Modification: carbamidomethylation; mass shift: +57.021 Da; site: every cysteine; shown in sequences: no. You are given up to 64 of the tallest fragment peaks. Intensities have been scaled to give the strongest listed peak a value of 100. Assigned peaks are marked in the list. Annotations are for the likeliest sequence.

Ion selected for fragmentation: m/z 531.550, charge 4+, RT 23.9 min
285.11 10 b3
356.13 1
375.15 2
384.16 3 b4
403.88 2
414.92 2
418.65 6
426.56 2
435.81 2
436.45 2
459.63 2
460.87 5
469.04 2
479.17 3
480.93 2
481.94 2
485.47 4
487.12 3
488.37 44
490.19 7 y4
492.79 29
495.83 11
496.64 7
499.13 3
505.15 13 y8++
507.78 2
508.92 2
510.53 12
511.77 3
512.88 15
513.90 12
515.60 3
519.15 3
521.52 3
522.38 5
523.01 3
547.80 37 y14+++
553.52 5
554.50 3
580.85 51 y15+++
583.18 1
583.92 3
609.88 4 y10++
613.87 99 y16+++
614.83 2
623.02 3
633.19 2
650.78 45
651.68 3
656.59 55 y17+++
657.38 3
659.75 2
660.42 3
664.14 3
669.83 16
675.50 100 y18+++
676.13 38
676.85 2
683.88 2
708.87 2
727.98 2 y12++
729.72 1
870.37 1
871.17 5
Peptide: VGQVVSVHVIPRPHQDVEK
ID confidence: 99%
Modifications: none; Monoisotopic mass: 2122.1647 Da; Cleavages seen: 9 of 18; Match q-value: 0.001; Species: Eubacterium limosum; Observed mass: 2122.171 Da; Stretches of unproven order: S6-V7, H8-V9, I10-P11, R12-Q15, D16-K19

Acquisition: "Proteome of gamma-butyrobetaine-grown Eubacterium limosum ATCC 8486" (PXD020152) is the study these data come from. Organism of origin: Eubacterium limosum. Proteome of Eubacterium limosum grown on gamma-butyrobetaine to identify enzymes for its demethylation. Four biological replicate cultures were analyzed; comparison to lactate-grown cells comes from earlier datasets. The sample: strain: ATCC 8486; genome: CP019962.1; material: cells; treatment: gamma-butyrobetaine as growth substrate; dose: 50 mM; medium: defined anaerobic low salt medium. Cleaved with trypsin. Acquired on Orbitrap Fusion. Low-resolution MS/MS; allow 0.5 m/z on fragment masses.